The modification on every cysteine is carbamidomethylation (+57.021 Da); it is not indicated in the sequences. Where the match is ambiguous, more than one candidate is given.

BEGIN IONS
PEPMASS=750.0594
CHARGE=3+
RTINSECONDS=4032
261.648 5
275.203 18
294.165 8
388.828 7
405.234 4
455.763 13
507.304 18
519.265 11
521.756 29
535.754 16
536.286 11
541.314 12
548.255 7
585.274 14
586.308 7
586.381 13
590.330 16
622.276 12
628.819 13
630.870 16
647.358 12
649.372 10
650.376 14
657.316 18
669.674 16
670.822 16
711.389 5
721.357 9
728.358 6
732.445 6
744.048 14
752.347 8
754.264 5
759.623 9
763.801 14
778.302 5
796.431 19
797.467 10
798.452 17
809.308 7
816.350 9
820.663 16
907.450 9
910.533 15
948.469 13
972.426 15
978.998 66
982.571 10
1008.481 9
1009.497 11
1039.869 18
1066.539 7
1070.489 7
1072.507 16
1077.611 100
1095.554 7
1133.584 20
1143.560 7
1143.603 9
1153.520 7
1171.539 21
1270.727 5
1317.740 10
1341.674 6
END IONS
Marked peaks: 275.203 y2 +KK | 536.286 y4 +NM(+15.99) | 649.372 y5 +I | 796.431 y6 +F | 1077.611 y9 +PAL | 978.998 y18²⁺ | 1070.489 b10 | 535.754 b10²⁺ | 1171.539 b11 +T | 519.265 y4-NH3 | 1317.740 y12-NH3 | 1153.520 b11-H2O | 744.048 precursor-H2O³⁺
Proposed sequence: YKGDGMYVGVTPALFINM(+15.99)KK - 0.90
Modified residues: oxidation on M18
Precursor error: +5.9 ppm
Order not shown by the fragments: Y1-K2, G3-V10, P12-L14, N17-M18

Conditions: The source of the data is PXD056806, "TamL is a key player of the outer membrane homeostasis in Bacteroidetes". The sample originates from Flavobacterium johnsoniae. Experimental condition: medium: CYE medium. Proteins were digested with trypsin. Measured on timsTOF Pro.